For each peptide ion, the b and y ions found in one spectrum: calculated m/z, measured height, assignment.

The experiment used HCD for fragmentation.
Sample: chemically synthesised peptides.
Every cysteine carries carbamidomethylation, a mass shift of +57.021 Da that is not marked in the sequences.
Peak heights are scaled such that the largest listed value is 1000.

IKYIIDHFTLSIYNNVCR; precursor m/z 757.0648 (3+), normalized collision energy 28
175.119 (80) (y1)
242.186 (250) (b2)
335.150 (90) (y2)
405.250 (110) (b3)
413.187 (70) (y6++)
434.218 (70) (y3)
442.255 (40) (b7++)
515.790 (50) (b8++)
518.334 (40) (b4)
548.261 (120) (y4)
566.313 (110) (b9++)
622.856 (140) (b10++)
662.304 (460) (y5)
666.372 (280) (b11++)
722.914 (120) (b12++)
746.445 (20) (b6)
762.375 (110) (y12++)
804.445 (50) (b13++)
819.888 (40) (y13++)
825.367 (920) (y6)
876.430 (110) (y14++)
883.504 (50) (b7)
918.488 (20) (b15++)
932.972 (200) (y15++)
938.451 (240) (y7)
1014.504 (1000) (y16++)
1025.483 (470) (y8)
1030.572 (20) (b8)
1078.552 (80) (y17++)
1131.620 (70) (b9)
1138.567 (170) (y9)
1239.615 (180) (y10)
1244.704 (20) (b10)
1331.736 (50) (b11)
1386.683 (80) (y11)
1444.820 (20) (b12)

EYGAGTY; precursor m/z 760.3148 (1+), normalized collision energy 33
182.081 (833) (y1)
283.129 (714) (y2)
293.113 (310) (b2)
340.150 (214) (y3)
350.135 (1000) (b3)
421.172 (167) (b4)

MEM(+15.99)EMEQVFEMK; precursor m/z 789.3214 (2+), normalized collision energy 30
147.113 (190) (y1)
261.090 (1000) (b2)
278.153 (290) (y2)
407.196 (140) (y3)
408.126 (160) (b3)
537.168 (60) (b4)
554.264 (280) (y4)
653.333 (170) (y5)
781.391 (60) (y6)
910.434 (200) (y7)
1041.474 (130) (y8)
1170.517 (140) (y9)
1171.447 (40) (b9)
1317.552 (140) (y10)

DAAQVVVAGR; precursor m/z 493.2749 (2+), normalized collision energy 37
175.119 (140) (y1)
187.071 (660) (b2)
232.140 (80) (y2)
258.108 (240) (b3)
303.178 (220) (y3)
386.167 (130) (b4)
402.246 (430) (y4)
485.235 (40) (b5)
501.314 (1000) (y5)
600.383 (840) (y6)
728.441 (280) (y7)
799.478 (130) (y8)

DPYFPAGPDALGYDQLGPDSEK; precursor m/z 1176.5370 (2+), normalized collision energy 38
147.113 (73) (y1)
213.087 (891) (b2)
276.155 (55) (y2)
363.187 (255) (y3)
376.150 (1000) (b3)
478.214 (73) (y4)
523.219 (127) (b4)
575.267 (382) (y5)
620.271 (18) (b5)
632.289 (764) (y6)
745.373 (255) (y7)
873.431 (91) (y8)
988.458 (109) (y9)
1151.521 (55) (y10)
1208.543 (182) (y11)
1321.627 (73) (y12)
1392.664 (55) (y13)
1661.765 (36) (y16)
1829.855 (18) (y18)

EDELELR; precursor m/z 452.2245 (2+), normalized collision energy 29
175.119 (380) (y1)
245.077 (130) (b2)
265.668 (30) (y4++)
288.203 (850) (y2)
374.119 (40) (b3)
417.246 (1000) (y3)
530.330 (710) (y4)
659.372 (390) (y5)
774.399 (140) (y6)

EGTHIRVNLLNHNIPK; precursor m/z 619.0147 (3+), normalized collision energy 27
147.113 (364) (y1)
187.071 (68) (b2)
244.166 (1000) (y2)
357.250 (136) (y3)
454.241 (91) (b8++)
510.783 (136) (b9++)
567.325 (136) (b10++)
624.346 (45) (b11++)
659.391 (68) (y11++)
692.876 (136) (b12++)
715.933 (114) (y12++)
722.394 (91) (y6)
749.897 (568) (b13++)
784.463 (68) (y13++)
806.439 (545) (b14++)
835.478 (68) (y7)
1247.686 (45) (b11)